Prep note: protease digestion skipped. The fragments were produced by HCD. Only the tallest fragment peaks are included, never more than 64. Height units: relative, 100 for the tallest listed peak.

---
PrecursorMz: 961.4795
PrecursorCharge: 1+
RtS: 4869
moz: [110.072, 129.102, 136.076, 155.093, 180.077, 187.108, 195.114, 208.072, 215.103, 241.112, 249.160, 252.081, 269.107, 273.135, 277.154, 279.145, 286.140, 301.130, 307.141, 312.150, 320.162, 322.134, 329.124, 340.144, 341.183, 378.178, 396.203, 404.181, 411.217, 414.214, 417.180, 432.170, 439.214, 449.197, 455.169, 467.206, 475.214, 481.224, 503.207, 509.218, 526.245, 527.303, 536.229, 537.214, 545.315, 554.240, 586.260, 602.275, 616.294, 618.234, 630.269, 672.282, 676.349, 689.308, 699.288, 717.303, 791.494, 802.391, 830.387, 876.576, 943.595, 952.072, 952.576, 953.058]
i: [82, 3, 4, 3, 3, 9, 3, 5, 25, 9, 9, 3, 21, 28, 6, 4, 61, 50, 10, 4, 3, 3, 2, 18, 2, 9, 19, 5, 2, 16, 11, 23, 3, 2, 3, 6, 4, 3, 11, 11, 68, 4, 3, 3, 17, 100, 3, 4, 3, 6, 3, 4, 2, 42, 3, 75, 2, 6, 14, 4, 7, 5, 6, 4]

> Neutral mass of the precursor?
960.472 Da, where the mass equals 1 times (m/z − 1.00728).

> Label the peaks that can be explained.
676.349  y5
215.103  b2
286.140  b3
417.180  b4
554.240  b5
717.303  b6
830.387  b7
536.229  b5-18
699.288  b6-18
187.108  a2
526.245  a5
689.308  a6
802.391  a7
241.112  int MH-28
249.160  int YI-28
269.107  int MH
273.135  int HY-28
277.154  int YI
301.130  int HY
340.144  int AMH
414.214  int HYI
432.170  int MHY
439.214  int VAMH
503.207  int AMHY
110.072  imm(H)
136.076  imm(Y)

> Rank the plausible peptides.
1) DVAMHYIL 0.99

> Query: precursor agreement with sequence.
Error in ppm: -1.7 (calculated m/z 961.4812).

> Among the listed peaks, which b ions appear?
b2, b3, b4, b5, b6 and b7.

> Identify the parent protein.
Exportin-5 (XPO5, Q9HAV4), residues 293 to 300.